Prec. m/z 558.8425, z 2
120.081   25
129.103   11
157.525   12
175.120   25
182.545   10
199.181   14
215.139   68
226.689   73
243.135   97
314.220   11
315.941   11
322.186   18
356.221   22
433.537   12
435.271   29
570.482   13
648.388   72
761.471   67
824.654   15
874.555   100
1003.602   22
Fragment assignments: 874.56 (y7), 243.14 (b2), 648.39 (y5), 215.14 (a2), 761.47 (y6), 435.27 (y3), 120.08 (immonium F), 175.12 (y1), 356.22 (b3), 1003.60 (y8), 322.19 (y2)
Potential peptides:
#1 LELLNVLFR: very high, 99%
PTMs: none | Molecular formula: C53H89N13O13 | Error: +0.1 ppm | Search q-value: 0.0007 | Organism: Homo sapiens | Stretches of unproven order: N5-V6

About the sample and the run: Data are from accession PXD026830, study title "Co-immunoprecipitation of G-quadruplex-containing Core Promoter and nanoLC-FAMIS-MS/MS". Biological source: Homo sapiens. Experimental condition: strain: HEK293T; material: nuclear extract; extract: pull-down with biotinylated G4-containing core promoter DNA; treatment: vehicle (DMSO). The enzyme used for digestion was trypsin. MS2 spectra: HCD, acquired on Orbitrap Exploris 480.